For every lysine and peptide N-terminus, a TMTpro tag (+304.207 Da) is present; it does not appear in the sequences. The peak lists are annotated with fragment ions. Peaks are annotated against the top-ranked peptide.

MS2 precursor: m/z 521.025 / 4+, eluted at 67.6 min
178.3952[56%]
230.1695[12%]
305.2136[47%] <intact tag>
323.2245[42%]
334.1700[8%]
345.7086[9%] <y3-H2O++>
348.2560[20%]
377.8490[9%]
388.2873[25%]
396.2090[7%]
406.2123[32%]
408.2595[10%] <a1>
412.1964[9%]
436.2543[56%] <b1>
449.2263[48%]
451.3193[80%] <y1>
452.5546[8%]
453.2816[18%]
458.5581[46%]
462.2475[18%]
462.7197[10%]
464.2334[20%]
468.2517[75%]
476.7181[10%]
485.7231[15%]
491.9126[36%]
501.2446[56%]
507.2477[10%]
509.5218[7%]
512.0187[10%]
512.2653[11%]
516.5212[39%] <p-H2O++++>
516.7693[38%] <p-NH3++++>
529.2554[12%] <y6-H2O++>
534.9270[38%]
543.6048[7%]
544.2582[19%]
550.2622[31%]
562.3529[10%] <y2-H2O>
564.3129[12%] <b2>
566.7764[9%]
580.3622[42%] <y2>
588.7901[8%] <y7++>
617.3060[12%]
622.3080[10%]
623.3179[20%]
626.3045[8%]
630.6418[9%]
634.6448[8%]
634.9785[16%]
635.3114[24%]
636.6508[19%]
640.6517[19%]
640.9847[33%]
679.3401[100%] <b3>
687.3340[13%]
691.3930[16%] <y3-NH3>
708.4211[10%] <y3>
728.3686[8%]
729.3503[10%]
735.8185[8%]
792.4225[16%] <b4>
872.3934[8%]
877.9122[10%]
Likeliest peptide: MQDLLTSLEQEK and a calcium ion in place of two protons (+37.947 Da), position not fixed by the fragments
Estimated confidence: strong
Source protein: Ribosome biogenesis protein SLX9 (SLX9, P53251); Location: 104-115; Organism: Saccharomyces cerevisiae

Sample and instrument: The biological material was derived from Saccharomyces cerevisiae. The sample: strain: W303; material: cells; genotype: wild type; medium: YEPD (yeast extract, peptone, glucose); method: TMT isobaric labelling. Enzyme: trypsin. Fragmentation = HCD.